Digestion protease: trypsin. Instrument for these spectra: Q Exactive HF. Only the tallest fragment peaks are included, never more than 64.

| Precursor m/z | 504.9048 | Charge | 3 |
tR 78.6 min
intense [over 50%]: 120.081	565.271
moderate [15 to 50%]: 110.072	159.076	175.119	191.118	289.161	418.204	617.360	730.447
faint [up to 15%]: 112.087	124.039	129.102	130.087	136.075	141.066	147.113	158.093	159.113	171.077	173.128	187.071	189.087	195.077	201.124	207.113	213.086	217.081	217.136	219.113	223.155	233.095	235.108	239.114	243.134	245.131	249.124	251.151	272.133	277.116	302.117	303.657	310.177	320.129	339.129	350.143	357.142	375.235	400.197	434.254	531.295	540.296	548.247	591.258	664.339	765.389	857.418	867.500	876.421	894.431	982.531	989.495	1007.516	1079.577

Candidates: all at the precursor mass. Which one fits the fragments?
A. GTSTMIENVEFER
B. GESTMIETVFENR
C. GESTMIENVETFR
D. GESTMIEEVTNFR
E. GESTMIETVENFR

Choice B (GESTMIETVFENR).

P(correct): 99%
Fragment matches:
- 112.087: immonium R-17
- 120.081: immonium F
- 158.093: y1-17
- 159.076: a2
- 171.077: int ST-18
- 173.128: int TV-28
- 175.119: y1
- 187.071: b2
- 189.087: int ST
- 201.124: int TV
- 217.081: int ES
- 217.136: int MI-28
- 233.095: int TM
- 243.134: int IE
- 245.131: int MI
- 249.124: int FE-28
- 272.133: y2-17
- 277.116: int FE
- 289.161: y2
- 302.117: int STM-18
- 320.129: int STM
- 357.142: b4-18
- 400.197: y3-18
- 418.204: y3
- 548.247: y4-17
- 565.271: y4
- 664.339: y5
- 765.389: y6
- 876.421: y7-18
- 894.431: y7
- 989.495: y8-18
- 1007.516: y8
Likely co-fragmented peptide: FATDPDHIIESLR/3 at m/z 505.26, with b2 219.113, y3 375.235, y5 617.360, y6 730.447, y7 867.500, y8 982.531, y9 1079.577